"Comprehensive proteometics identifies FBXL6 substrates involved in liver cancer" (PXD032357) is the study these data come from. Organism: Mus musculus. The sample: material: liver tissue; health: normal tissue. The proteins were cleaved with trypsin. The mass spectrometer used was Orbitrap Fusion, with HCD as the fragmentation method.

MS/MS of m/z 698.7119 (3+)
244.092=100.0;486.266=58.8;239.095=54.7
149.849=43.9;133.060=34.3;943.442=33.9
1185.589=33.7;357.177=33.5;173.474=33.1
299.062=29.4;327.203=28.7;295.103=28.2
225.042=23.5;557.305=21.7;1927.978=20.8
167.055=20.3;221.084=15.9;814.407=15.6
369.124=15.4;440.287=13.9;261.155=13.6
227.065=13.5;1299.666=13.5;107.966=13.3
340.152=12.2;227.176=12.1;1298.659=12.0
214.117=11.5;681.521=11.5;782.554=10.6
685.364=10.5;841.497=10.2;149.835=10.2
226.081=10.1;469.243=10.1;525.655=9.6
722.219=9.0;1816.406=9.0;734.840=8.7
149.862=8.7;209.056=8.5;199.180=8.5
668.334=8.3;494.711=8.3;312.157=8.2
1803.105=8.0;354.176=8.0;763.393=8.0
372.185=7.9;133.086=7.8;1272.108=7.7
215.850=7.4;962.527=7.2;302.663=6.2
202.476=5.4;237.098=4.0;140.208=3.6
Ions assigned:
261.16	y_2
486.27	y_4
557.31	y_5
685.36	y_6
814.41	y_7
943.44	y_8
1185.59	y_9
1298.66	y_10
763.39	y_12++
244.09	b_2
357.18	b_3
372.19	y_3-NH3
469.24	y_4-NH3
668.33	y_6-NH3
226.08	b_2-H2O
227.07	b_2-NH3
340.15	b_3-NH3
199.18	LI-CO internal
214.12	VN internal
227.18	LI internal
327.20	IVN internal
440.29	LIVN internal
1299.67	y_10 isotope
Possible identities: {"DQLIVNLLK(gg)EEQAPQNK": "99%"}
Elemental formula: C90H152N26O31
Bond coverage: 11 of 16
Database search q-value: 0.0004
Protein match: L-lactate dehydrogenase A chain (Ldha, P06151)
Position in protein: 6-22
Neutral mass: 2093.114 Da